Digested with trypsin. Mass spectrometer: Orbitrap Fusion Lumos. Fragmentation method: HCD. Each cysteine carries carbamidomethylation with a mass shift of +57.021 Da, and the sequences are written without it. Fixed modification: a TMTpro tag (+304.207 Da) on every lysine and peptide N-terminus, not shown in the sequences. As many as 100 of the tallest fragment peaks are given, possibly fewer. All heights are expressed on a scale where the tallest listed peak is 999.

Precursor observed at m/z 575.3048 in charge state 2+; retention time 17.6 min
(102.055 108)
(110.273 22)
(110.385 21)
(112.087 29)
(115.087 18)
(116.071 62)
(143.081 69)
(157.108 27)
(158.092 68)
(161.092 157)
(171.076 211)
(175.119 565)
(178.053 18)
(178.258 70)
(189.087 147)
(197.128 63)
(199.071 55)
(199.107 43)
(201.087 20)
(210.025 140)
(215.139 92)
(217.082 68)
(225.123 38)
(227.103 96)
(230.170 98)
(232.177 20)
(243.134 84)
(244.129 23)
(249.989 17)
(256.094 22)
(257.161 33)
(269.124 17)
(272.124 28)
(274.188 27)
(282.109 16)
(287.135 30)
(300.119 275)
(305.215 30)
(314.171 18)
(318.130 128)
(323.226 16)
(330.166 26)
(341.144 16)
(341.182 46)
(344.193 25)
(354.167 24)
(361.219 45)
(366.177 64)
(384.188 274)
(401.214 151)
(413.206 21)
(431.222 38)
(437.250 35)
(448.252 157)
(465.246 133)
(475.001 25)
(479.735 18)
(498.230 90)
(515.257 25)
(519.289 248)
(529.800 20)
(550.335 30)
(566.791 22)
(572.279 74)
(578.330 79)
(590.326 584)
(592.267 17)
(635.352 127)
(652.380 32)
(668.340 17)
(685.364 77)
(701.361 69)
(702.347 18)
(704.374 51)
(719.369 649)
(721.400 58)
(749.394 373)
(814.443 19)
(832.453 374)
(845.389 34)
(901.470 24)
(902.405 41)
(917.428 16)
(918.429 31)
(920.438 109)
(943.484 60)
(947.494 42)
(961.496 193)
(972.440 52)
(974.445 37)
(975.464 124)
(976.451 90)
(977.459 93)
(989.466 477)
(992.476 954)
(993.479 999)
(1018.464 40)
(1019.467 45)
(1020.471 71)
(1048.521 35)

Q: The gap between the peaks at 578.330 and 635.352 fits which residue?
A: The interval measures 57.022 and matches glycine (G), residue mass 57.021.

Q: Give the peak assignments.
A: 175.119 y1, 401.214 y3, 515.257 y4, 572.279 y5, 685.364 y6, 465.246 b1, 578.330 b2, 635.352 b3, 749.394 b4, 157.108 y1-H2O, 158.092 y1-NH3, 287.135 y2-NH3, 384.188 y3-NH3, 498.230 y4-NH3, 668.340 y6-NH3, 437.250 a1, 550.335 a2, 721.400 a4, 566.791 precursor-NH3++, 269.124 int(GNP), 341.144 int(NPE), 102.055 Imm-E, 112.087 Imm-R-NH3, 305.215 cleaved tag

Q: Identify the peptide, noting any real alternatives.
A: CLGNPER - confident

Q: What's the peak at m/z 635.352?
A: m/z 635.352: b3, the first 3 residues (CLG), charge 1+.

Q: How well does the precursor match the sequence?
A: The calculated m/z comes out at 575.3039, for an error of +1.5 ppm.

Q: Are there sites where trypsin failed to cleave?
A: None.